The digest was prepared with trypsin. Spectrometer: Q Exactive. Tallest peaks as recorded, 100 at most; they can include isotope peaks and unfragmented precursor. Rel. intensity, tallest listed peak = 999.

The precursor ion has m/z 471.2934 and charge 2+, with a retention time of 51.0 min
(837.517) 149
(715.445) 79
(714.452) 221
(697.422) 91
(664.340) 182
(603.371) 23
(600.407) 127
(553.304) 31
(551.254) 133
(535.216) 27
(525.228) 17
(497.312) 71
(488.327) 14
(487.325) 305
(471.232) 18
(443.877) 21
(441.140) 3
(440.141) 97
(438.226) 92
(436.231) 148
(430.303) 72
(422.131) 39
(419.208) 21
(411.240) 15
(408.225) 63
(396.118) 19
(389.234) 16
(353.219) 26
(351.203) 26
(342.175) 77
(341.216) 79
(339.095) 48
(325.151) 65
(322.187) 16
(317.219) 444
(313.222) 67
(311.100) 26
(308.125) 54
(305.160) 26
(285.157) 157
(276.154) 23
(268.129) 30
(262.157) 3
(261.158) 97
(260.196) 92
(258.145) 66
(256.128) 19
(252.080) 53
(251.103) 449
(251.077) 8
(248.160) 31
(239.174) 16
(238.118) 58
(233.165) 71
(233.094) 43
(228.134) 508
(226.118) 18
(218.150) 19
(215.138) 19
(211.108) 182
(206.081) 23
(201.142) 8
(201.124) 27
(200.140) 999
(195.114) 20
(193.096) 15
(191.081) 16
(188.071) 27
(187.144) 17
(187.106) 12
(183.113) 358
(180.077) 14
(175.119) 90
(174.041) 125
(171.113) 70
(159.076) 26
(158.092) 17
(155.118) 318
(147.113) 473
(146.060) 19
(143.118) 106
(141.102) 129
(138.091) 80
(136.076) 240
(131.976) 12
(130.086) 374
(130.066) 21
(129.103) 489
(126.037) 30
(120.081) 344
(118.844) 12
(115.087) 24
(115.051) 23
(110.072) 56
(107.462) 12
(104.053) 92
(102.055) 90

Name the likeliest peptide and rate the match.
NINLLINK (0.98)

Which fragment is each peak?
129.10 [y1-H2O], 130.09 [y1-NH3], 147.11 [y1], 200.14 [a2], 201.14 [a2 M+1], 211.11 [b2-NH3], 228.13 [b2], 261.16 [y2], 325.15 [b3-NH3], 341.22 [INL internal], 342.18 [b3], 487.33 [y4], 488.33 [y4 M+1], 600.41 [y5], 697.42 [y6-NH3], 714.45 [y6]

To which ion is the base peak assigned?
At m/z 200.140 the ion is a2, which denotes the first 2 residues (NI), charge 1+, minus CO.